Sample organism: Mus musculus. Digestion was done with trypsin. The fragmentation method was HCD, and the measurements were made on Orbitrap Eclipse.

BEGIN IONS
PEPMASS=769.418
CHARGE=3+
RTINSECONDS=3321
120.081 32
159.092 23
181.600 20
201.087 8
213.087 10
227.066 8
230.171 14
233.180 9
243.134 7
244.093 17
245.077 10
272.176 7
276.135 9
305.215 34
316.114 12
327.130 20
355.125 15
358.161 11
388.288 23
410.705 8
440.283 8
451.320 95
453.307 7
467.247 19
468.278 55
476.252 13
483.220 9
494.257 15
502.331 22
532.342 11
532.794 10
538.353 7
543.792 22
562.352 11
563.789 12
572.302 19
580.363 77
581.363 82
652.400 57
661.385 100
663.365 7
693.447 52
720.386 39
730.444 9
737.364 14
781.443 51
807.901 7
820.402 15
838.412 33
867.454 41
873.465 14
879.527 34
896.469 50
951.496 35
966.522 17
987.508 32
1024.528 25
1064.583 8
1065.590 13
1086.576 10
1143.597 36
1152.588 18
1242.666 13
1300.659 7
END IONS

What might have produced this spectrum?
[TMTpro]-YIAEDQQFQWLEK[TMTpro], 99%

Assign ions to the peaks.
451.320 y1 | 581.363 b2 | 580.363 y2 | 652.400 b3 | 468.278 b1 | 693.447 y3 | 781.443 b4 | 896.469 b5 | 305.215 cleaved tag | 879.527 y4 | 120.081 imm F | 1024.528 b6 | 159.092 imm W | 1152.588 b7 | 244.093 DQ internal | 316.114 AED internal | 562.352 y2-18 | 245.077 ED internal | 276.135 QF internal | 440.283 a1 | 201.087 AE internal | 227.066 ED-18 internal | 243.134 LE internal

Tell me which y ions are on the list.
y1, y2, y3 and y4.

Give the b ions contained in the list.
b1, b2, b3, b4, b5, b6 and b7.

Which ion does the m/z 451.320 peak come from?
At m/z 451.320: y1, corresponding to the last residue (K), charge 1+.

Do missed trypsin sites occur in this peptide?
None.